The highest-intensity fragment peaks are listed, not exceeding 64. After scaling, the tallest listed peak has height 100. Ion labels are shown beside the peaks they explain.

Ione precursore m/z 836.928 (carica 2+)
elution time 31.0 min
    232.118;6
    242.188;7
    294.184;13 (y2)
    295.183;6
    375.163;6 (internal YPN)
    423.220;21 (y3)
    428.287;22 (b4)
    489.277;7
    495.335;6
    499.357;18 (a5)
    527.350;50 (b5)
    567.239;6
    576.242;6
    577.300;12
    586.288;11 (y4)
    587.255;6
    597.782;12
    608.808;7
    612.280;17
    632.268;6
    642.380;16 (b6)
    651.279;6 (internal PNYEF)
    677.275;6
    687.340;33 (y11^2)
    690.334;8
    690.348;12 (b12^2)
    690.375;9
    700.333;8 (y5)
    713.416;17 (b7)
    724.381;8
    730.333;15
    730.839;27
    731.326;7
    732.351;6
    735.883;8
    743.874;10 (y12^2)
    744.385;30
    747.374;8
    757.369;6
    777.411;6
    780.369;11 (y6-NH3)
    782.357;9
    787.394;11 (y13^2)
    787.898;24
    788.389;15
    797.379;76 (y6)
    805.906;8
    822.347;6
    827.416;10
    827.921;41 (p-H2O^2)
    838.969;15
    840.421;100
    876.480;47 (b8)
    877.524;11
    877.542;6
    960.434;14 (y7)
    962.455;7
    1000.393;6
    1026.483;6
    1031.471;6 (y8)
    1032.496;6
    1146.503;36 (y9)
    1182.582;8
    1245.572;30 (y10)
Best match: VSLKVDAYPNYEFK, 99%
Calculated mass: 1671.8508 Da; Bonds covered: 12 of 13; Neutral mass: 1671.841 Da

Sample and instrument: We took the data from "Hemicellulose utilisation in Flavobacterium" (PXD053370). Derived from Flavobacterium sp. F52. Recorded for this sample: material: whole cells; medium: minimal A medium with glucose. Cleavage enzyme: trypsin. Data acquired on Orbitrap Fusion.